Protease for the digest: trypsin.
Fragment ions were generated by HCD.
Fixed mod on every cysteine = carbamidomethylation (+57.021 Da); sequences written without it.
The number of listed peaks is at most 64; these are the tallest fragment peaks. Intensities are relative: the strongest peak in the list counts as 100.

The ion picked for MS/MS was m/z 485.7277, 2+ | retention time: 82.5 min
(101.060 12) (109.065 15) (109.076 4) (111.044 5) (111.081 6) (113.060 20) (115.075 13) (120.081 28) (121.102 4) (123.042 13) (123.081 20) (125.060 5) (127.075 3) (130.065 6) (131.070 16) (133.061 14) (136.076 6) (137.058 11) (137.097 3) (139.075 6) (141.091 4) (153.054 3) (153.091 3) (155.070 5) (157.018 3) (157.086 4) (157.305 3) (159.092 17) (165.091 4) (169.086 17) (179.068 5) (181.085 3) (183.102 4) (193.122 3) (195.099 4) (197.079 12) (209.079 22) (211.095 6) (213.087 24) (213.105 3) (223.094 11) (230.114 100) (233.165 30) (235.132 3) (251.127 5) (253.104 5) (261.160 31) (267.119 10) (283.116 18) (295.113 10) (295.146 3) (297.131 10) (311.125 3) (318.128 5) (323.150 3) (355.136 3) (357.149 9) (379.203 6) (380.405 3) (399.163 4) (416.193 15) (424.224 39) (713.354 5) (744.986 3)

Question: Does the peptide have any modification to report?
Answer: Modifications to report: none.

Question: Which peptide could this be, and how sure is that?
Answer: FLYMWPN 0.95

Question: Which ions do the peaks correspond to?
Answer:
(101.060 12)[?] (109.065 15)[?] (109.076 4)[?] (111.044 5)[?] (111.081 6)[?] (113.060 20)[?] (115.075 13)[?] (120.081 28)[F immonium] (121.102 4)[?] (123.042 13)[?] (123.081 20)[?] (125.060 5)[?] (127.075 3)[?] (130.065 6)[?] (131.070 16)[?] (133.061 14)[y1] (136.076 6)[Y immonium] (137.058 11)[?] (137.097 3)[?] (139.075 6)[?] (141.091 4)[?] (153.054 3)[?] (153.091 3)[?] (155.070 5)[?] (157.018 3)[?] (157.086 4)[?] (157.305 3)[?] (159.092 17)[W immonium] (165.091 4)[?] (169.086 17)[?] (179.068 5)[?] (181.085 3)[?] (183.102 4)[?] (193.122 3)[?] (195.099 4)[?] (197.079 12)[?] (209.079 22)[?] (211.095 6)[?] (213.087 24)[y2-NH3] (213.105 3)[?] (223.094 11)[?] (230.114 100)[y2] (233.165 30)[a2] (235.132 3)[?] (251.127 5)[?] (253.104 5)[?] (261.160 31)[b2] (267.119 10)[int YM-CO] (283.116 18)[?] (295.113 10)[int YM] (295.146 3)[?] (297.131 10)[?] (311.125 3)[?] (318.128 5)[int MW] (323.150 3)[?] (355.136 3)[?] (357.149 9)[?] (379.203 6)[?] (380.405 3)[?] (399.163 4)[y3-NH3] (416.193 15)[y3] (424.224 39)[b3] (713.354 5)[?] (744.986 3)[?]